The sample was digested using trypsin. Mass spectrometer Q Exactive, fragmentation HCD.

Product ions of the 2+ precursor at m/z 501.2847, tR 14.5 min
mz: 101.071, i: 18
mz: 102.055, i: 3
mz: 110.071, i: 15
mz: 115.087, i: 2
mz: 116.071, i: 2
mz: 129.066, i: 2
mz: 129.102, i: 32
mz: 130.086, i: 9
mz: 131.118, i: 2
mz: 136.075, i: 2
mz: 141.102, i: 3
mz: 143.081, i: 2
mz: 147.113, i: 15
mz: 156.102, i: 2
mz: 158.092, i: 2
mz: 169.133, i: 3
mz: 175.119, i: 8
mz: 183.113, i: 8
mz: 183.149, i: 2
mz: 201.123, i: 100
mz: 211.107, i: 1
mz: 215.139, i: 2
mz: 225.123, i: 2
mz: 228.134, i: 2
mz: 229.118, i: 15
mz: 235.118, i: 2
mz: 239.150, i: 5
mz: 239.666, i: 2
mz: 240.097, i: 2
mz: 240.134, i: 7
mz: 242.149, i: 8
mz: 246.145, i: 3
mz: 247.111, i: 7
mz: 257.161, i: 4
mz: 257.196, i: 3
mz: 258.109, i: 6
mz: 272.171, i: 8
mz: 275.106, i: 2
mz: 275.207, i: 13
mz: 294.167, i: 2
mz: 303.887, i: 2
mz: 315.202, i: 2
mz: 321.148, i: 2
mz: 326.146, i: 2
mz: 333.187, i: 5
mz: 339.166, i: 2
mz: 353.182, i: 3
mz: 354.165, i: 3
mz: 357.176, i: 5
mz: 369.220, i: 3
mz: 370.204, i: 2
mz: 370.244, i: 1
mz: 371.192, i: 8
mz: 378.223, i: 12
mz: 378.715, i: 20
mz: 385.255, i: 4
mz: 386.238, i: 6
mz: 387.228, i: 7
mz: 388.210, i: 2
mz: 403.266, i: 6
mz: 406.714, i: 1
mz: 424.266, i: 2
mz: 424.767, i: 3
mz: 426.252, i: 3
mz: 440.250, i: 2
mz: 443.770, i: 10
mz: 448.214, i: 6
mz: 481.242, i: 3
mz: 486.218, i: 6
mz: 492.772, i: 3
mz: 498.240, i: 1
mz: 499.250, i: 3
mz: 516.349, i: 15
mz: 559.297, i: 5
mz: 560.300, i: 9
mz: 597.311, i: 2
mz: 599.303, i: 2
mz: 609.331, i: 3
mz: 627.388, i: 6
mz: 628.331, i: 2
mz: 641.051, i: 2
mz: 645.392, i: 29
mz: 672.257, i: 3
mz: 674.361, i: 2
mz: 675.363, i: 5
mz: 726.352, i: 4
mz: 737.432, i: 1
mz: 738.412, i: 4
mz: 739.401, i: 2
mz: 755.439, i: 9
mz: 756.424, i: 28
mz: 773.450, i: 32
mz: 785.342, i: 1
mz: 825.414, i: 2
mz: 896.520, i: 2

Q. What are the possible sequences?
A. DLQELQKK, probability 0.99

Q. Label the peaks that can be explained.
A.
101.07 immonium Q
102.06 immonium E
129.10 y1-H2O
130.09 y1-NH3
147.11 y1
201.12 a2
211.11 b2-H2O
229.12 b2
240.10 internal-QE-H2O
242.15 internal-LQ
257.16 internal-QK
257.20 y2-H2O
258.11 internal-QE
275.21 y2
339.17 b3-H2O
353.18 internal-LQE-H2O
357.18 b3
370.24 internal-LQK
371.19 internal-LQE
378.22 y6-H2O^2+
378.72 y6-NH3^2+
385.26 y3-H2O
386.24 y3-NH3
387.23 y6^2+
403.27 y3
443.77 y7^2+
486.22 b4
492.77 p-NH3^2+
499.25 internal-QELQ
516.35 y4
599.30 b5
627.39 y5-H2O
645.39 y5
755.44 y6-H2O
756.42 y6-NH3
773.45 y6

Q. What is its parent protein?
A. Lipid droplet assembly factor 1 (LDAF1, Q96B96), residues 12 to 19.